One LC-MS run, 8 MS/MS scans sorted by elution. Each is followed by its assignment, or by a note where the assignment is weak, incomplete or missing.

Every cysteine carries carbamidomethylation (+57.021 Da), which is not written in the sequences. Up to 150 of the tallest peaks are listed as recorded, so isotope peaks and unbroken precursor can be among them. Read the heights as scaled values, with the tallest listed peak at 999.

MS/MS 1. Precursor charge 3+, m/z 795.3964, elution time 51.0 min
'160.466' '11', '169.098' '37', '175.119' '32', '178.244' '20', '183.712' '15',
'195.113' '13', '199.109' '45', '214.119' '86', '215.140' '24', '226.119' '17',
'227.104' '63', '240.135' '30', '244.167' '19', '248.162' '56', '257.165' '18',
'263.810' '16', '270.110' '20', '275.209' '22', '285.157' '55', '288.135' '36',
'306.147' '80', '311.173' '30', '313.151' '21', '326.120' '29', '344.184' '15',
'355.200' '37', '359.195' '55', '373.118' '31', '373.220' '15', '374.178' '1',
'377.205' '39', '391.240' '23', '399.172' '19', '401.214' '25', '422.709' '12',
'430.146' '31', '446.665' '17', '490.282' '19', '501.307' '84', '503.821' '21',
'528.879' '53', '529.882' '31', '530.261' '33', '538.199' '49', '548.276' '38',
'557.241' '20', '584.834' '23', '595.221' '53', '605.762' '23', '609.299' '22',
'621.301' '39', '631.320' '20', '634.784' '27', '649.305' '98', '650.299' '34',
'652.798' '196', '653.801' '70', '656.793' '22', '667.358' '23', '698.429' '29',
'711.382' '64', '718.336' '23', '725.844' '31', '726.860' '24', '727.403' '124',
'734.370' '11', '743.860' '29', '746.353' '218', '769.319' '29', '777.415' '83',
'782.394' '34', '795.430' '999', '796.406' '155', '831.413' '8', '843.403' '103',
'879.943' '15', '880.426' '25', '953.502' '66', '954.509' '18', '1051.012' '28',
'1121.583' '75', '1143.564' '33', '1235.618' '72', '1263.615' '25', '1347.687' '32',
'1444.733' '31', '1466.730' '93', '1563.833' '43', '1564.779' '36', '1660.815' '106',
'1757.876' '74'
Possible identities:
* AAAAAAAEPPPPPEPAPEPEPEKK + a sodium ion in place of a proton (+21.982 Da) (site open) (prob. 0.40)
Matched peaks: b3 (214.119), y2 (275.209), b4 (285.157), y6-H2O²⁺ (355.200), y4 (501.307), b8-H2O (609.299), y6 (727.403), y14²⁺ (782.394), y8 (953.502), y8 M+1 (954.509), y10 (1121.583), b14 (1263.615), y13 (1466.730), y15 (1660.815), y16 (1757.876)

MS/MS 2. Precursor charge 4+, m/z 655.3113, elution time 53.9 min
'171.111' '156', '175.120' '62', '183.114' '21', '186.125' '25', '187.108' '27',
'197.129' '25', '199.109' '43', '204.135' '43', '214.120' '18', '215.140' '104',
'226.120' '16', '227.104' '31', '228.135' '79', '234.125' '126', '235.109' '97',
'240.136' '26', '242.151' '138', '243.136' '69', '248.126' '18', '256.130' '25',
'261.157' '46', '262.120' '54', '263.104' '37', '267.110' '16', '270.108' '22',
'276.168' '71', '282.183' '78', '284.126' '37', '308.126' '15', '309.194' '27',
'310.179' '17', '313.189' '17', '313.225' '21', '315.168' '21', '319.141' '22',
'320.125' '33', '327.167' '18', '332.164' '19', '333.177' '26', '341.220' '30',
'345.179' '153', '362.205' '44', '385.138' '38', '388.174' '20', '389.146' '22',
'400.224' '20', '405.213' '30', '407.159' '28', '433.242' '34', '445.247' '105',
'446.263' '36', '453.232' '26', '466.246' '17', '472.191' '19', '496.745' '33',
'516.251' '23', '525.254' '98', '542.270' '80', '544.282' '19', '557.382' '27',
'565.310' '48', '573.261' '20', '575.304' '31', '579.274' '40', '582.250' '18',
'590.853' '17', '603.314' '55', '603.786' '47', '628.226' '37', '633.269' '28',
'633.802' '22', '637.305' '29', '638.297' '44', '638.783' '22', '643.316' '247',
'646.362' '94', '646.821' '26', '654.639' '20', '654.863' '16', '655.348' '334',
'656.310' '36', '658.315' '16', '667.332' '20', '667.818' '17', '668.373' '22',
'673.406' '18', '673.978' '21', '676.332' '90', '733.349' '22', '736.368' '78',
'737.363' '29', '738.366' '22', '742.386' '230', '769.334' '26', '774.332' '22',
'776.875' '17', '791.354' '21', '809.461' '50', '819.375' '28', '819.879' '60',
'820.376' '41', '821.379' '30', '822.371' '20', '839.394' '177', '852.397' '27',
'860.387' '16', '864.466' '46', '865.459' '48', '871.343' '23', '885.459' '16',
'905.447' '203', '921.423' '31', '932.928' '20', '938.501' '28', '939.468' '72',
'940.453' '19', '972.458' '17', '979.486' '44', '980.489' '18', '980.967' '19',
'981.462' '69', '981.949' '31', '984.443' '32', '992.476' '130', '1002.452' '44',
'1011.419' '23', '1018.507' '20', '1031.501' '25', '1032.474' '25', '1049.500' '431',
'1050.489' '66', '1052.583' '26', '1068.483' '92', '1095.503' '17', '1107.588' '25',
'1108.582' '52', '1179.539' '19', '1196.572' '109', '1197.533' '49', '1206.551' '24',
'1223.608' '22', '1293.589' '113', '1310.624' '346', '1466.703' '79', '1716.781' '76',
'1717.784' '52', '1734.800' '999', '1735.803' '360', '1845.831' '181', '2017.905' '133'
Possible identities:
* AVAVAGMGPEPGDDQDKDKGN[Deamidated]VYQR (prob. 0.50)
* AVAVAGMGPEPGDDQ[Deamidated]DKDKGNVYQR (prob. 0.05)
Localization is not certain.
Matched peaks for the leading candidate: b2 (171.111), y1 (175.120), b3 (242.151), a4 (313.225), y5-NH3²⁺ (332.164), b4 (341.220), y3 (466.246), y4 (565.310), y15³⁺ (579.274), y10-NH3²⁺ (603.786), y11-H2O²⁺ (667.332), y11-NH3²⁺ (667.818), y11²⁺ (676.332), b17²⁺ (819.879), b17²⁺ M+1 (820.376), y7 (865.459), y16²⁺ (932.928), y17-H2O²⁺ (972.458), y17²⁺ (981.462), b22-NH3²⁺ (1068.483), y9 (1108.582), y10 (1223.608), y12 (1466.703)

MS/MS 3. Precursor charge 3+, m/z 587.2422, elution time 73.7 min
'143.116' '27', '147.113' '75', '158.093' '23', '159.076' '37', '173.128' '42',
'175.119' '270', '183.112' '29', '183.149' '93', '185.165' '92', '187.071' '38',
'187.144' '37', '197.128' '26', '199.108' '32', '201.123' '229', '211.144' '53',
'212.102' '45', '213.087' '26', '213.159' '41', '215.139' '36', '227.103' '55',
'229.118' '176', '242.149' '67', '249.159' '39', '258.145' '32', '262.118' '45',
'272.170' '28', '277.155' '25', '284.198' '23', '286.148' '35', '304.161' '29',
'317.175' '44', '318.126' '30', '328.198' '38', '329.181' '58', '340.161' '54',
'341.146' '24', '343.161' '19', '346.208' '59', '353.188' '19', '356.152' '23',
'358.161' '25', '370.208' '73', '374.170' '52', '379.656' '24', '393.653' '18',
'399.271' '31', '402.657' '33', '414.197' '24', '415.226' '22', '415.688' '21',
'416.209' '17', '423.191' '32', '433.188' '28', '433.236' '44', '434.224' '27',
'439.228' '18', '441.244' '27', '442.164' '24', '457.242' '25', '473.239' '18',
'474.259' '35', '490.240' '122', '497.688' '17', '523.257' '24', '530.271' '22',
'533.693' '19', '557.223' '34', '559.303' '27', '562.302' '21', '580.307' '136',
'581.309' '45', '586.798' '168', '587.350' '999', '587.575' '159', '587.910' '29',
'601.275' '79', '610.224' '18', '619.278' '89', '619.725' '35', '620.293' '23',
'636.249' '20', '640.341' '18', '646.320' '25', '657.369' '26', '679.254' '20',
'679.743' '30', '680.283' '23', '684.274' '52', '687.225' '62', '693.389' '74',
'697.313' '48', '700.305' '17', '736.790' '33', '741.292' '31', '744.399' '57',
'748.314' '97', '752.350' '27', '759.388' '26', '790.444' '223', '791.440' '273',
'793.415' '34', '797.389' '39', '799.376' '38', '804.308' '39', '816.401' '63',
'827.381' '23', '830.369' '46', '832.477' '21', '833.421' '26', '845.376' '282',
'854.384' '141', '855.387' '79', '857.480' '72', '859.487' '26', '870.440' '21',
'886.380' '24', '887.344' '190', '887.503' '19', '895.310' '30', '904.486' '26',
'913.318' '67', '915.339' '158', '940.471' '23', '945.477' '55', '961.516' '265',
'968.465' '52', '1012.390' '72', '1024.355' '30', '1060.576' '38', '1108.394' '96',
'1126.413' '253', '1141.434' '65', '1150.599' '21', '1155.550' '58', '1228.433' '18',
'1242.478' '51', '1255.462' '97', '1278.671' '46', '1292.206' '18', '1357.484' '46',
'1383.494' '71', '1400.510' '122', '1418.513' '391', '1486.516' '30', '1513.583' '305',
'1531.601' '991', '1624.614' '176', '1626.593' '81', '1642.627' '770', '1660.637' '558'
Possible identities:
* VELYEGGEPEEWER, carrying a calcium ion in place of two protons (+37.947 Da) at an undetermined site (prob. 0.90)
Protein: Cytosol aminopeptidase (g.23098, A0A1B6G7K8)
Matched peaks: y1-NH3 (158.093), int EG-CO (159.076), y1 (175.119), int EG (187.071), int PE-CO (199.108), a2 (201.123), int PE (227.103), b2 (229.118), int LY-CO (249.159), int LY (277.155), y2-H2O (286.148), y2 (304.161), y6²⁺ (423.191), y3 (490.240), y4-H2O (601.275), y4 (619.278), y6 (845.376), a8 (887.344), b8 (915.339), b9 (1012.390), y9-H2O (1108.394), y9 (1126.413), b10 (1141.434), y10 (1255.462), y11-H2O (1400.510), y11 (1418.513), y12-H2O (1513.583), y12 (1531.601), y13-H2O (1642.627), y13 (1660.637)

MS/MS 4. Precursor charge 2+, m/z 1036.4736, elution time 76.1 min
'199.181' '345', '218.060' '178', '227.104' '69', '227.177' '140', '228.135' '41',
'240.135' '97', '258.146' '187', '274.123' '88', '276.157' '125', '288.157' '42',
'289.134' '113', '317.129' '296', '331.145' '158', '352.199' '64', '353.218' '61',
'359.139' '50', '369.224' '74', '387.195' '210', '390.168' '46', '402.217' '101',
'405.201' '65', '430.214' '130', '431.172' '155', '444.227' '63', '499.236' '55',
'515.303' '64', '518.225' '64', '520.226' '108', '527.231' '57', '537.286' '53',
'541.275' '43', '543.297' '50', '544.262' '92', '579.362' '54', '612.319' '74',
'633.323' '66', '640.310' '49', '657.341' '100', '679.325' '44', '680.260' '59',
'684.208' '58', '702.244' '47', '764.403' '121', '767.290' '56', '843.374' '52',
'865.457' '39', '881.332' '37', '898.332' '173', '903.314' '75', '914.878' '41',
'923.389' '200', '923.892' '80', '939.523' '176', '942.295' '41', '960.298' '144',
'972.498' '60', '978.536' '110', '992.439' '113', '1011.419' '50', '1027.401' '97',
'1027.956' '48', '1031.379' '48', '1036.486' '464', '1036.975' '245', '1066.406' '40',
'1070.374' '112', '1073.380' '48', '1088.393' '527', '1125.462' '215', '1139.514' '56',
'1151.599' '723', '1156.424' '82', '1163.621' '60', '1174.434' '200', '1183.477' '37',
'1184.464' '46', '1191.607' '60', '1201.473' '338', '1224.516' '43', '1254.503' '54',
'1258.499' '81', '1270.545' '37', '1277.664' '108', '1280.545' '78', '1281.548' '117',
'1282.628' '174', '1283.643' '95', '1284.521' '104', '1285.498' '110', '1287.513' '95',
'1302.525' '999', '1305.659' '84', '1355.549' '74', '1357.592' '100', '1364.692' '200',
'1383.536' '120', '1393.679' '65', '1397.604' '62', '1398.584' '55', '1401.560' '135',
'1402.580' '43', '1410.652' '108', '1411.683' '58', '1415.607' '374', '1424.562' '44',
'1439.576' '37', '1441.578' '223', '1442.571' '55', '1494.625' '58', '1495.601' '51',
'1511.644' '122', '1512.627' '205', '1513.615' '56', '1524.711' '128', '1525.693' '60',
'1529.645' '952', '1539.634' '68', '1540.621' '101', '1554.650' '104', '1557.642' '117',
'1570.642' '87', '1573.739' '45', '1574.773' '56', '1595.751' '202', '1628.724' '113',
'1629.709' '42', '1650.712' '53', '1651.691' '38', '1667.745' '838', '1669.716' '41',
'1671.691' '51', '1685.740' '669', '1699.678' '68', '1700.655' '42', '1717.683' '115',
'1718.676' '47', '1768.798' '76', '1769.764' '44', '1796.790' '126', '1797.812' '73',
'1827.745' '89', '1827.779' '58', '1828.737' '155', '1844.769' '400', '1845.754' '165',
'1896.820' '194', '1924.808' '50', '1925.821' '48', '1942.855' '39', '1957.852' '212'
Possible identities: no reliable match

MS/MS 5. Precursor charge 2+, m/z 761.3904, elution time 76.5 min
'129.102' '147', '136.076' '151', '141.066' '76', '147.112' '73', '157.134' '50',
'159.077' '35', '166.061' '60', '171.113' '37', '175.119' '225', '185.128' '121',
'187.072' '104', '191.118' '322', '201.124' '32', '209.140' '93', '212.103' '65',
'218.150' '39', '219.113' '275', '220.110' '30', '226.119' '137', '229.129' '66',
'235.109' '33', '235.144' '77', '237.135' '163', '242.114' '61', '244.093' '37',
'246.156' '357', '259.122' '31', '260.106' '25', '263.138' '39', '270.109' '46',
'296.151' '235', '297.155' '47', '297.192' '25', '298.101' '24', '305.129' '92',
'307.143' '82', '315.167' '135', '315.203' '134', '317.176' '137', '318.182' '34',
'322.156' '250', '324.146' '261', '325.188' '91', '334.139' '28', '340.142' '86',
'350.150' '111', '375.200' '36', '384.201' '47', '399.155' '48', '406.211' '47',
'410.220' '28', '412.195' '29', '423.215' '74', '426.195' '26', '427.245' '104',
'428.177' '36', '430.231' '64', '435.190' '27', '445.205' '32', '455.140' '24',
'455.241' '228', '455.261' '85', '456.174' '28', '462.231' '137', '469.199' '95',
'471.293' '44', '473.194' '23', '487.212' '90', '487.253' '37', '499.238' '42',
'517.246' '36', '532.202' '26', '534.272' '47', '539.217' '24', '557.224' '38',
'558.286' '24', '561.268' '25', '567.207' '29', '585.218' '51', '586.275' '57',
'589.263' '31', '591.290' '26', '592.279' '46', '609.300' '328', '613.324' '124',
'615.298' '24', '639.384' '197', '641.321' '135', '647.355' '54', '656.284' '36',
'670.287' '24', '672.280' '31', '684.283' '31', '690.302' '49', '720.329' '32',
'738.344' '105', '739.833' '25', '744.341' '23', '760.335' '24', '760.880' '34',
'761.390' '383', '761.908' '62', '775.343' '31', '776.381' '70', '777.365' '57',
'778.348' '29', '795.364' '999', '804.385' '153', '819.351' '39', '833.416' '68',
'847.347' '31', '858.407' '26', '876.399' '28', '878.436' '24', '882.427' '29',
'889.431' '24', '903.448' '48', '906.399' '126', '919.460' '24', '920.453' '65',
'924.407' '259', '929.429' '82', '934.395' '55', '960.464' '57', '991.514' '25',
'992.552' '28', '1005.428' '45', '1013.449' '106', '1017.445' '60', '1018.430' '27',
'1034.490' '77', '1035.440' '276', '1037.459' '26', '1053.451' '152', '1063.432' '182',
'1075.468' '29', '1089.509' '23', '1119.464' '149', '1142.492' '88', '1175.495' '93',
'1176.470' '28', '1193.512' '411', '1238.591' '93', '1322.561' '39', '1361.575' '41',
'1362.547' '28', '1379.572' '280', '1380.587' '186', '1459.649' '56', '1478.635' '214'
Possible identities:
* IAVGFNSGELQVCK (prob. 0.90)
Cleavages seen: 11 of 13
Protein: Anaphase-promoting complex subunit 4 WD40 domain-containing protein (g.16689, A0A1B6G4E3)
Stretches of unproven order: I1-A2, G8-E9
Matched peaks: y1-H2O (129.102), y1 (147.112), a2 (157.134), b2 (185.128), y2 (307.143), y3 (406.211), y4-NH3 (517.246), y4 (534.272), y10²⁺ (591.290), y5 (647.355), prec²⁺ (761.390), y7 (833.416), b9-NH3 (858.407), y8 (920.453), y9 (1034.490), y11 (1238.591)

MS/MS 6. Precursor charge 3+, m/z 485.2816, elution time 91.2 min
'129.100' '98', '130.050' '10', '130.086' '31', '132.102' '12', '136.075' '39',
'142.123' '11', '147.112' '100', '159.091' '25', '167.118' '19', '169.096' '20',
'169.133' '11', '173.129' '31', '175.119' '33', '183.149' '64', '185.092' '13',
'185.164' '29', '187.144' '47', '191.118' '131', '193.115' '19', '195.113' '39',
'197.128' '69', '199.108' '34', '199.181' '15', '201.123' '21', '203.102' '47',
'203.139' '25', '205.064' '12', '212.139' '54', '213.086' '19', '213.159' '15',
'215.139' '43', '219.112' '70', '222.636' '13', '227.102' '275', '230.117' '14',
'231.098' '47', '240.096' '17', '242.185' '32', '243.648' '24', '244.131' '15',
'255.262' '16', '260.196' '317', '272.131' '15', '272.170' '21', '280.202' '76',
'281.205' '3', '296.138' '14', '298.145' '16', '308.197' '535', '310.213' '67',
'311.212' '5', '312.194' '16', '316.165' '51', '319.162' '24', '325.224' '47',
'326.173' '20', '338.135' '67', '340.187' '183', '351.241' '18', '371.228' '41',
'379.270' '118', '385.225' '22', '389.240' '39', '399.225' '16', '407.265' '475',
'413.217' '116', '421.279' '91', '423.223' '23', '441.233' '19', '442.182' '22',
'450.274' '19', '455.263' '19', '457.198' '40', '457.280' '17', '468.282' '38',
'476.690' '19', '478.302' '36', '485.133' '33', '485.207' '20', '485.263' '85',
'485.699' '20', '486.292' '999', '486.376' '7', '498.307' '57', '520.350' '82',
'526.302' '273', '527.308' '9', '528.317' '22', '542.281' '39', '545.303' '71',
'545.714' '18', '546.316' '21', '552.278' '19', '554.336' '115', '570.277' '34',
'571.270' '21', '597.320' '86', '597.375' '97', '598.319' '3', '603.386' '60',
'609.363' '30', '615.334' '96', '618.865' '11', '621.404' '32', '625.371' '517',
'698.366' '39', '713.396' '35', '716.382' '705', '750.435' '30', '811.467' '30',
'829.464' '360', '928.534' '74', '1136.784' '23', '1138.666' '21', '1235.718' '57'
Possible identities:
* FAPPLVITEPQ[Deamidated]LK (prob. 0.99)
Cleavages seen: 11 of 12
Stretches of unproven order: F1-A2
Matched peaks: y1-H2O (129.100), y1-NH3 (130.086), y1 (147.112), int PP-CO (167.118), int AP (169.096), int LV-CO (185.164), int IT-CO (187.144), a2 (191.118), int PP (195.113), int IT-H2O (197.128), int EP-CO (199.108), int TE-CO (203.102), int TE-H2O (213.086), int LV (213.159), int IT (215.139), b2 (219.112), int EP (227.102), int TE (231.098), y2-H2O (242.185), y4²⁺ (243.648), y2 (260.196), int PPL (308.197), int PLV (310.213), b3 (316.165), int PQ[Deamidated]L (340.187), y3-H2O (371.228), a4 (385.225), y3 (389.240), int PPLV (407.265), b4 (413.217), int ITEP (441.233), y4-H2O (468.282), a5 (498.307), int PPLVI (520.350), b5 (526.302), b5 M+1 (527.308), y5-H2O (597.320), a6 (597.375), y5-H2O M+1 (598.319), y11-H2O²⁺ (609.363), y5 (615.334), b6 (625.371), y6-H2O (698.366), y6 (716.382), y7 (829.464), y8 (928.534), y10 (1138.666), y11 (1235.718)

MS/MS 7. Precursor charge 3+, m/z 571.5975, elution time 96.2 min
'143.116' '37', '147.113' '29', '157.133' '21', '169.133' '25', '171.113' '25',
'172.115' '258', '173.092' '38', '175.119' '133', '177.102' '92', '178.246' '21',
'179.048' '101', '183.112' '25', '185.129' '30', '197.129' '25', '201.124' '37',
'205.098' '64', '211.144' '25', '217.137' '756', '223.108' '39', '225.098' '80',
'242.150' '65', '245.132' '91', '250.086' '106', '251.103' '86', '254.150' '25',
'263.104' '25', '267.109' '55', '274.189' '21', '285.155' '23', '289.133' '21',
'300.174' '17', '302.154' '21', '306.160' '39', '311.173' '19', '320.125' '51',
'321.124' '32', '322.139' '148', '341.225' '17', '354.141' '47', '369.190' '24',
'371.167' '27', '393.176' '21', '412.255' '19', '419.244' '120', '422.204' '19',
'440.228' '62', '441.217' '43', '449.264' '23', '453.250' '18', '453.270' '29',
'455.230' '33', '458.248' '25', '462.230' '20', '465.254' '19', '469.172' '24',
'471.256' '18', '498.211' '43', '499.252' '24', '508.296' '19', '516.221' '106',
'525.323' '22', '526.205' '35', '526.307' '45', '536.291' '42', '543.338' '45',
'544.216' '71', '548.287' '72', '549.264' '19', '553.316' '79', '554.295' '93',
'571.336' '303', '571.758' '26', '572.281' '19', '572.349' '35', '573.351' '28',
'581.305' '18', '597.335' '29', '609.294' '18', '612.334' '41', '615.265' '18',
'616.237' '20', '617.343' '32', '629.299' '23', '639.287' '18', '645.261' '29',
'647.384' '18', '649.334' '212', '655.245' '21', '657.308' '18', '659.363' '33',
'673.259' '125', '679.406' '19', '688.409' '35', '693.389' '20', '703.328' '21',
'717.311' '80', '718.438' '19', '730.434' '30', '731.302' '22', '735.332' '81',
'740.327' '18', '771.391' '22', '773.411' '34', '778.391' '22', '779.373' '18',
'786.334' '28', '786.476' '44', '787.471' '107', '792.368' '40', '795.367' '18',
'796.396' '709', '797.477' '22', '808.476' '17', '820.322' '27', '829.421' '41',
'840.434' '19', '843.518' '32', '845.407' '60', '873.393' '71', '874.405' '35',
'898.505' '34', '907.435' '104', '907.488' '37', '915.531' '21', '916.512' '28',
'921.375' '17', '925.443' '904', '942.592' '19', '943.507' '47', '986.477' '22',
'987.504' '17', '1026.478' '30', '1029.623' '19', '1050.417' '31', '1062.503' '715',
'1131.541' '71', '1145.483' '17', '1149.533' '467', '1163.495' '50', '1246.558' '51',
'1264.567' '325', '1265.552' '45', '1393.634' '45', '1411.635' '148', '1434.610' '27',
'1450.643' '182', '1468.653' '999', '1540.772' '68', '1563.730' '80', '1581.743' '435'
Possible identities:
* MLGFDSHEFTELMR (prob. 0.99)
Cleavages seen: 13 of 13
Protein: Citrate synthase (g.23397, A0A1B6FW63)
Stretches of unproven order: none
Matched peaks: int LG (171.113), y1 (175.119), int GF-CO (177.102), int GF (205.098), a2 (217.137), int SH (225.098), b2 (245.132), int FD (263.104), int HE (267.109), y2-NH3 (289.133), b3 (302.154), y2 (306.160), int GFD (320.125), int SHE (354.141), y3 (419.244), y4 (548.287), y5 (649.334), y6-H2O (778.391), y6-NH3 (779.373), y6 (796.396), y7-H2O (907.435), y7 (925.443), y8 (1062.503), y9 (1149.533), y10-H2O (1246.558), y10 (1264.567), y11-H2O (1393.634), y11 (1411.635), y12-H2O (1450.643), y12 (1468.653), y13-H2O (1563.730), y13 (1581.743)

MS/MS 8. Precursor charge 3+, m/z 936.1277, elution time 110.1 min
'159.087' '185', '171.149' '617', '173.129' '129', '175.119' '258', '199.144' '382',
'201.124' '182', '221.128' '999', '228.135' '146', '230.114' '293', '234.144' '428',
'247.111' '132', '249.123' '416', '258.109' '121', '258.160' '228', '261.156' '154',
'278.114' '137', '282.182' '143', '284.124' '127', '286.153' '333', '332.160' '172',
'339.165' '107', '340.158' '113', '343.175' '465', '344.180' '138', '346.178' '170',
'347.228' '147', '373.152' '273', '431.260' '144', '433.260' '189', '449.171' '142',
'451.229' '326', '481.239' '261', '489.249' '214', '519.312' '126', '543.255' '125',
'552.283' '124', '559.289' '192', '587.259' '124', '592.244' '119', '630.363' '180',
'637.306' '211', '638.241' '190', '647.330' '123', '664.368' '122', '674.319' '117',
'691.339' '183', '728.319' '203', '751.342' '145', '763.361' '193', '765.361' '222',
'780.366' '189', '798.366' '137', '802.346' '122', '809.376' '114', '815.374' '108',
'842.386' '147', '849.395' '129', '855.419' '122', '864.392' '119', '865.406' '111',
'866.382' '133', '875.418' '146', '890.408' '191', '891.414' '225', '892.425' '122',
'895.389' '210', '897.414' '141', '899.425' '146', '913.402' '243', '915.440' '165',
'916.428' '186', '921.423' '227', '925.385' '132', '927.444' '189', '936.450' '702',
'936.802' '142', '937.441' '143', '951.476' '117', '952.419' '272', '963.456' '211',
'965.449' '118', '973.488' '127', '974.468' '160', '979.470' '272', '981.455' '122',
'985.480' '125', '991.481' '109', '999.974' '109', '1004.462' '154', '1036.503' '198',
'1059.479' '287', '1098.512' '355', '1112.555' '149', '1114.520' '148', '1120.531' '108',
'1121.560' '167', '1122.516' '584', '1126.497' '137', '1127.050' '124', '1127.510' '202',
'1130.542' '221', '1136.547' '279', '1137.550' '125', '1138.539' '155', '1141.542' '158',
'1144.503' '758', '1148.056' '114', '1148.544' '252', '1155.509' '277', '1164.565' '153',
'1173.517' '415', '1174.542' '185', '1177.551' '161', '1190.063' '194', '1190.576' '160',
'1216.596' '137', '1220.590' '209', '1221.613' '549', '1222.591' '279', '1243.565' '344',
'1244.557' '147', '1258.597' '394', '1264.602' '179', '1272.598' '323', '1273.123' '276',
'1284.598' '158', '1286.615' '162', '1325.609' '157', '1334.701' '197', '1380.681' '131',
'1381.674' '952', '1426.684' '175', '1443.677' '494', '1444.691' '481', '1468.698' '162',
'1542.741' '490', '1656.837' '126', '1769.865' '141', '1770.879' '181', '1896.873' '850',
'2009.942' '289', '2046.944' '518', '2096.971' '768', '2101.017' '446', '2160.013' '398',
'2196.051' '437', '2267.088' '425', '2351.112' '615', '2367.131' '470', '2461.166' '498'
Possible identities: no peptide assigned

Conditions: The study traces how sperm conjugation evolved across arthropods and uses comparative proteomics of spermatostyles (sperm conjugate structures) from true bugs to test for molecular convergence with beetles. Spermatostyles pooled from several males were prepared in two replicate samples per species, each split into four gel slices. Experimental condition: organism: Cuerna striata; material: spermatostyles (pooled from several males); extract: SDS-PAGE gel slice, in-gel tryptic digest; fraction: gel slice 4. Proteins were cut into peptides with trypsin. Instrument: Orbitrap Fusion Lumos.